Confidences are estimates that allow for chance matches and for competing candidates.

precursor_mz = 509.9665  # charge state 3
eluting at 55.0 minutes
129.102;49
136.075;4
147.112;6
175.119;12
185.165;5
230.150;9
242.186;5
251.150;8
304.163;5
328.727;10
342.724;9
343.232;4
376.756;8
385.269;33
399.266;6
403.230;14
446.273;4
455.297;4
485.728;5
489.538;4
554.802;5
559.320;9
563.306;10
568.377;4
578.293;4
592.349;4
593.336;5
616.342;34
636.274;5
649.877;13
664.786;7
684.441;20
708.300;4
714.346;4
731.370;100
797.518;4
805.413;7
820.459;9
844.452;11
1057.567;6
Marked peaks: y1+ (175.12); b2+ (230.15); int. KL (242.19); y2+ (304.16); b6++ (342.72); b3+ (343.23); b7++ (399.27); y3+ (403.23); int. LKNV (455.30); y5+ (559.32); y11++ (593.34); y6+ (616.34); y12++ (649.88); b6+ (684.44); y7-NH3+ (714.35); y7+ (731.37); b7+ (797.52); y8+ (844.45); y10+ (1057.57)
Possible sequences:
1) TKLKNVIN[+0.9840]GGVVER, probability 99%
Modifications: deamidation on N8 | Calculated monoisotopic mass: 1526.8780 Da | Intensity explained: 58% | Cleavages seen: 10 of 13 | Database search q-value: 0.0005 | Neutral mass: 1526.878 Da | Order taken from the database: T1-K2, N5-V6, G10-V11

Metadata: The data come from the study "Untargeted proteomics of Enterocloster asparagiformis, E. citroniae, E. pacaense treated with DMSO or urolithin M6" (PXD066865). Experimental condition: material: cell lysate; treatment: vehicle (DMSO); time: 4 h. The sample was digested using trypsin. The instrument in this experiment was Orbitrap Fusion.